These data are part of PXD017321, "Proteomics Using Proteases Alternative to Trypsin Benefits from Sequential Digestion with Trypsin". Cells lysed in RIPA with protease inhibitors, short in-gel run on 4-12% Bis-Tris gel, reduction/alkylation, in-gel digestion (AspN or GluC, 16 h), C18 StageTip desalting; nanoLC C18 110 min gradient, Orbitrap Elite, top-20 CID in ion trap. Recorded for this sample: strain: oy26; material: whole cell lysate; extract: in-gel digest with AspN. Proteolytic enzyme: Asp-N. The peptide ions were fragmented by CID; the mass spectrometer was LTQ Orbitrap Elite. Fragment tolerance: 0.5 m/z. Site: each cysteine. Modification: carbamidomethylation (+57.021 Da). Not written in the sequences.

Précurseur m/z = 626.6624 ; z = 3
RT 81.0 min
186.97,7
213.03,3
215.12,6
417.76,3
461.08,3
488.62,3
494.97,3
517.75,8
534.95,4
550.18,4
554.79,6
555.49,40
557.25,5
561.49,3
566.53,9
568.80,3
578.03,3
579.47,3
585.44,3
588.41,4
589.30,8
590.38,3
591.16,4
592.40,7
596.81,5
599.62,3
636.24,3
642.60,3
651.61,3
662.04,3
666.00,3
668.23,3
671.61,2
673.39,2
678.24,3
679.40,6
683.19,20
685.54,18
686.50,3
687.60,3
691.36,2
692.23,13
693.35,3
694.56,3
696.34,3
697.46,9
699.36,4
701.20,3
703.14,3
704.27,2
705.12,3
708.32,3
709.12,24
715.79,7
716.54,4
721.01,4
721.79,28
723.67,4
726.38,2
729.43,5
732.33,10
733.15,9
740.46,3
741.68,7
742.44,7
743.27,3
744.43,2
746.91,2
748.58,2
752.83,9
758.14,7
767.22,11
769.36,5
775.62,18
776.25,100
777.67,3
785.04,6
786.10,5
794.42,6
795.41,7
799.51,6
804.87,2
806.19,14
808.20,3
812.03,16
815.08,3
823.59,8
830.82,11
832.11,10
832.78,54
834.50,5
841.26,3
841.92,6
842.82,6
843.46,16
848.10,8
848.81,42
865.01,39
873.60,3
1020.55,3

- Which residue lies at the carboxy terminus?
  Tyrosine [Y].

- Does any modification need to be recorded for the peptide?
  None to report.

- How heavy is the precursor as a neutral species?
  1876.965 Da, i.e. (m/z − 1.00728) × 3.

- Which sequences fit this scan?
  DVISVDKTGEHFRLVY
Estimated probability: 0.99

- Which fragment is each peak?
  776.25 is y13²⁺, 832.78 is y14²⁺, 848.81 is b15²⁺, 555.49 is y14³⁺, 683.19 is y11²⁺, 732.33 is y12²⁺, 697.46 is y5, 566.53 is b15³⁺, 823.59 is y14-H2O²⁺, 517.75 is y13³⁺, 215.12 is b2, 834.50 is y6, 1020.55 is y8

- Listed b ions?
  b2 and b15.

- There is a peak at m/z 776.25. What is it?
  For m/z 776.25, the assignment is y13²⁺: the last 13 residues (SVDKTGEHFRLVY), charge 2+.

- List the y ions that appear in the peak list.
  y5, y6, y8, y11, y12, y13 and y14.

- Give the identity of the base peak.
  m/z 776.25: y13²⁺, the last 13 residues (SVDKTGEHFRLVY), charge 2+.